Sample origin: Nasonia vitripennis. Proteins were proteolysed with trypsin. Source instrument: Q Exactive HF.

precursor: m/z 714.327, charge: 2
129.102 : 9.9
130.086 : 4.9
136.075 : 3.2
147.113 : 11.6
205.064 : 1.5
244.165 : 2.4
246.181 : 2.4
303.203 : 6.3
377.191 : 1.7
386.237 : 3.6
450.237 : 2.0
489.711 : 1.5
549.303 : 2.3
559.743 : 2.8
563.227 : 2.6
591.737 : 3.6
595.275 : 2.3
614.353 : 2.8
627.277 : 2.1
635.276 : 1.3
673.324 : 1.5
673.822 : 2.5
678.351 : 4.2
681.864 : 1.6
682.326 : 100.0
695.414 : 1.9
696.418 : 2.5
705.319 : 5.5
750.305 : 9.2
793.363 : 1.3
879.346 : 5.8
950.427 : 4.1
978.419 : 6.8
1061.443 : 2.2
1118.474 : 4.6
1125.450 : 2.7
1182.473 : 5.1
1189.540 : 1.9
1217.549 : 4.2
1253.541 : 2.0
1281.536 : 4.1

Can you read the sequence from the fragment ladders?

Precursor at m/z 714.327 and 2+, hence neutral mass 1426.639 Da.

y ladder as read from the C-terminus, with water plus a proton (19.018) as the base:
y1 147.113: +128.095 = K
y2 246.181: +99.068 = V
y3 303.203: +57.022 = G
y4 450.237: +147.034 = M(+15.99)
y5 549.303: +99.066 = V
y6 678.351: +129.048 = E
Difference between MH+ and the last y ion: 749.30 = a gap, left open

b series, read from the N-terminus, starting from a proton (1.007):
b ion 377.191: +376.184 = a gap, left open
b ion 635.276: +258.085 = a gap consistent with E + E
b ion 750.305: +115.029 = D
b ion 879.346: +129.041 = E
b ion 978.419: +99.073 = V
b ion 1125.450: +147.031 = M(+15.99)
b ion 1182.473: +57.023 = G
b ion 1281.536: +99.063 = V
Mass difference, last b ion to MH+ minus H2O: 128.10 = K

Together the steps give {376.184}{258.085}DEVM[Oxidation]GVK, with each open stretch written as its mass.

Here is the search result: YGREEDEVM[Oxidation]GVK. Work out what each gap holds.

376.184 = YGR (calculated 376.186)
258.085 = EE (calculated 258.085)
Calculated mass 1426.640 Da; observed 1426.639 Da.

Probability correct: 99%
Assignments: y1+ at 147.11, y2+ at 246.18, y3+ at 303.20, y4+ at 450.24, y5+ at 549.30, y6+ at 678.35, b3+ at 377.19, b5+ at 635.28, b6+ at 750.31, b7+ at 879.35, b8+ at 978.42, b8++ at 489.71, b9+ at 1125.45, b9++ at 563.23, b10+ at 1182.47, b10++ at 591.74, b11+ at 1281.54, y1-H2O+ at 129.10, y1-NH3+ at 130.09, y4-CH4SO+ at 386.24, y6-CH4SO+ at 614.35, y10-H2O+ at 1189.54, y10-H2O++ at 595.28, b10-CH4SO+ at 1118.47, b11-CH4SO+ at 1217.55, a11+ at 1253.54, prec-CH4SO++ at 682.33, prec-H2O++ at 705.32, immonium Y at 136.08